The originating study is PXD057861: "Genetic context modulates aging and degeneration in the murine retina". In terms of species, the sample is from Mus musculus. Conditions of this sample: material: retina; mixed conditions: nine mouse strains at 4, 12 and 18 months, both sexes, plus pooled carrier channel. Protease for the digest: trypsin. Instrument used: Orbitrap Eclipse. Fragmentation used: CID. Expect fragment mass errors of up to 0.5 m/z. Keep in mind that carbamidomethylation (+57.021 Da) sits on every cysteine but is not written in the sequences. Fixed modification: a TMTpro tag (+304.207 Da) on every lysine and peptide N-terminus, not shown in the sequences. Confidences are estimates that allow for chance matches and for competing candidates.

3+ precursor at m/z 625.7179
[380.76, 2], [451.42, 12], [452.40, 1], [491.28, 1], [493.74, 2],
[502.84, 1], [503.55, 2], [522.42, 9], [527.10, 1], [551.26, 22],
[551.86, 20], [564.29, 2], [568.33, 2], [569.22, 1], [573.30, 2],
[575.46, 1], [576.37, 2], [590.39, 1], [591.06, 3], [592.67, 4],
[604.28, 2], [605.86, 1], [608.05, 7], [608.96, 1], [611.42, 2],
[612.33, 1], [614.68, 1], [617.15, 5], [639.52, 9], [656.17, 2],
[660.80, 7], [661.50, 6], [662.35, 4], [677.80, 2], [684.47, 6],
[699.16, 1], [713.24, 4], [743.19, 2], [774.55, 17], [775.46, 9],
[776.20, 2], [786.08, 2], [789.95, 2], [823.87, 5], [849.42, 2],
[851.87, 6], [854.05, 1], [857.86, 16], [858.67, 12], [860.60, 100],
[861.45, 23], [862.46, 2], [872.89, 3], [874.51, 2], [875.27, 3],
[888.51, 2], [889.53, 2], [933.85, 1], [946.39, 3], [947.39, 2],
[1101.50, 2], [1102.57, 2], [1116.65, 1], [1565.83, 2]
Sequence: WLRPEDLPIK, 99%
Modifications: only the fixed ones
Monoisotopic mass: 1874.1275 Da
Matched intensity: 28%
Cleavages seen: 6 of 9
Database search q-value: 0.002
Protein: Serine--tRNA ligase, cytoplasmic (Sars1, P26638)
Residues: 284-293
Termini: one end was not made by the enzyme
Peaks accounted for:
[380.76, 2] (unassigned), [451.42, 12] (y1), [452.40, 1] (y1 iso1), [491.28, 1] (unassigned), [493.74, 2] (unassigned),
[502.84, 1] (unassigned), [503.55, 2] (unassigned), [522.42, 9] (unassigned), [527.10, 1] (unassigned), [551.26, 22] (b6²⁺),
[551.86, 20] (unassigned), [564.29, 2] (y2), [568.33, 2] (unassigned), [569.22, 1] (unassigned), [573.30, 2] (unassigned),
[575.46, 1] (unassigned), [576.37, 2] (a2), [590.39, 1] (unassigned), [591.06, 3] (unassigned), [592.67, 4] (unassigned),
[604.28, 2] (unassigned), [605.86, 1] (unassigned), [608.05, 7] (b7²⁺), [608.96, 1] (unassigned), [611.42, 2] (unassigned),
[612.33, 1] (unassigned), [614.68, 1] (unassigned), [617.15, 5] (unassigned), [639.52, 9] (unassigned), [656.17, 2] (unassigned),
[660.80, 7] (unassigned), [661.50, 6] (y3), [662.35, 4] (y3 iso1), [677.80, 2] (unassigned), [684.47, 6] (unassigned),
[699.16, 1] (unassigned), [713.24, 4] (b9²⁺), [743.19, 2] (unassigned), [774.55, 17] (y4), [775.46, 9] (y4 iso1),
[776.20, 2] (unassigned), [786.08, 2] (unassigned), [789.95, 2] (unassigned), [823.87, 5] (unassigned), [849.42, 2] (unassigned),
[851.87, 6] (unassigned), [854.05, 1] (unassigned), [857.86, 16] (b4), [858.67, 12] (unassigned), [860.60, 100] (unassigned),
[861.45, 23] (unassigned), [862.46, 2] (unassigned), [872.89, 3] (unassigned), [874.51, 2] (unassigned), [875.27, 3] (unassigned),
[888.51, 2] (unassigned), [889.53, 2] (y5), [933.85, 1] (unassigned), [946.39, 3] (unassigned), [947.39, 2] (unassigned),
[1101.50, 2] (unassigned), [1102.57, 2] (unassigned), [1116.65, 1] (unassigned), [1565.83, 2] (unassigned)